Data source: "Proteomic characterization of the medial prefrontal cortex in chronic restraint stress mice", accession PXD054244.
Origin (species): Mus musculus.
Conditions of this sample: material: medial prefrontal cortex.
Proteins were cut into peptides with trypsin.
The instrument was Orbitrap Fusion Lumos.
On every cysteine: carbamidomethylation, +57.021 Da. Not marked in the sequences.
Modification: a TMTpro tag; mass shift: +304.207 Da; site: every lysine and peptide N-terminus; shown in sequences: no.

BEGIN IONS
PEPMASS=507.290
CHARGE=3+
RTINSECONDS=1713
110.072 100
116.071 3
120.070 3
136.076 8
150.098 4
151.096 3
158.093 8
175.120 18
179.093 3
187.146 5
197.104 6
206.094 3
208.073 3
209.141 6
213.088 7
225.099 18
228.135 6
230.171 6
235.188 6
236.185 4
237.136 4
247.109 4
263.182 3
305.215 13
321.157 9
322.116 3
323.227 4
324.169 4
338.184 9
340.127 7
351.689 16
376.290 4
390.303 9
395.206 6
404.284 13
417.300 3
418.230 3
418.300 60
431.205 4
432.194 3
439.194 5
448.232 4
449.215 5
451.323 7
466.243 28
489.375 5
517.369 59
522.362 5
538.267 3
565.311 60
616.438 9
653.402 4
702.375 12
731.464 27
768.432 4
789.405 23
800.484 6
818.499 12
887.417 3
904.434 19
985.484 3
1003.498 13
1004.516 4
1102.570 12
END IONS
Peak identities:
immonium H	110.07
y4	565.31
b1	418.30
b2	517.37
y3	466.24
b4	731.46
y6	789.41
y7	904.43
y1	175.12
SH internal	225.10
y5^2	351.69
intact tag	305.22
y8	1003.50
y5	702.38
b5	818.50
y9	1102.57
y2-NH3	321.16
a1	390.30
b3	616.44
y2	338.18
immonium Y	136.08
y1-NH3	158.09
DSH internal	340.13
HV-CO internal	209.14
b5-H2O	800.48
VQ internal	228.14
SH-CO internal	197.10
y6^2	395.21
VDSH internal	439.19
y3-NH3	449.22
a2	489.38
HV internal	237.14
SHV internal	324.17
y3-H2O	448.23
DSH-H2O internal	322.12
y8-H2O	985.48
Suggested sequence: LVVDSHVQYR [very high, 99%]
PTMs: only the fixed ones
Molecular formula: C62[13C]7H111N17[15N]2O19
Monoisotopic mass: 1518.8479 Da
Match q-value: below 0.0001
Organism: Mus musculus
Precursor neutral mass: 1518.848 Da